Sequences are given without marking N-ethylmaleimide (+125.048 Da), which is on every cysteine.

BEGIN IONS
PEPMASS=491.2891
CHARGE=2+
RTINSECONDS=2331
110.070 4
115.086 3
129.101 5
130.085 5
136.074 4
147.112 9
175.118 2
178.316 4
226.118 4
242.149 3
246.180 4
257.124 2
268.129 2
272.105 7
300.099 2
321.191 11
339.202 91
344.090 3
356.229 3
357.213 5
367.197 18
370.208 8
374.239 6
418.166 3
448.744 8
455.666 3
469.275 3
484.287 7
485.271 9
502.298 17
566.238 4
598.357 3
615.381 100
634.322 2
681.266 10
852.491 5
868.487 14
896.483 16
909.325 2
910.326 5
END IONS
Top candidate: LD(-h2o)GVIQQVK 90%
PTMs: dehydration on D2; Elemental formula: C44H76N12O13; Monoisotopic mass: 980.5655 Da; Error: -1.9 ppm; Backbone bonds with an ion: 7 of 8; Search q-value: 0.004; Precursor neutral mass: 980.564 Da
Assigned peaks: y5 = 615.38 | a4 = 339.20 | b4 = 367.20 | y4 = 502.30 | y8 = 868.49 | y4-NH3 = 485.27 | y1 = 147.11 | internal IQQ = 370.21 | y4-H2O = 484.29 | y3 = 374.24 | y1-H2O = 129.10 | y1-NH3 = 130.09 | y3-NH3 = 357.21 | y2 = 246.18 | y3-H2O = 356.23 | internal IQ = 242.15 | y5-NH3 = 598.36 | internal VIQQ = 469.28 | b3 = 268.13 | internal QQ = 257.12

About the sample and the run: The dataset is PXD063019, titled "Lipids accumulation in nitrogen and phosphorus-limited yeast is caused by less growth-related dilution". Species listed for the study: Yarrowia lipolytica and Rhodotorula toruloides. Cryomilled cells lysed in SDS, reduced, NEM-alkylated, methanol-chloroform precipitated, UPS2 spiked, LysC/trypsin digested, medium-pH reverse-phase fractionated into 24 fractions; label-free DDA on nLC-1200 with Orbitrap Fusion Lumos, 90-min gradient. Conditions of this sample: strain: IFO0880; material: cells; method: label-free data-dependent acquisition, Orbitrap Fusion Lumos. For digestion, trypsin was used. MS/MS fragmentation: HCD.